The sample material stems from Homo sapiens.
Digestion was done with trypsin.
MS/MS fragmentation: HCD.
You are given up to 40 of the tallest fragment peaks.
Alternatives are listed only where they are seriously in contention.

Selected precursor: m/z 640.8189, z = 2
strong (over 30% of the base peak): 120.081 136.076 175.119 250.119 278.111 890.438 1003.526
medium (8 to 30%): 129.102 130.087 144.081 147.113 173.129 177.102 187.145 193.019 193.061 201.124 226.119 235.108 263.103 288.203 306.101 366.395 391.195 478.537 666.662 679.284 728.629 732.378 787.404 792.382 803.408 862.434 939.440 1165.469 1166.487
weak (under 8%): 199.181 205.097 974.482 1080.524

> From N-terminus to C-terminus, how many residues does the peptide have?
Number of residues: 10.

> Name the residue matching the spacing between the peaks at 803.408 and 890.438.
Difference 87.030, in line with serine (S) (residue mass 87.032).

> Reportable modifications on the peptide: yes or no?
Yes, list deamidation on Q9.

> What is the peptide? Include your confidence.
- NYISAWELQ[+0.9840]R (99%)

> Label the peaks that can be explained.
890.438  y7
250.119  a2
1003.526  y8
278.111  b2
136.076  immonium Y
175.119  y1
391.195  b3
732.378  y5
803.408  y6
173.129  IS-CO internal
201.124  IS internal

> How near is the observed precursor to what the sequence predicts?
Using the theoretical m/z of 640.8171, one obtains an error of +2.8 ppm.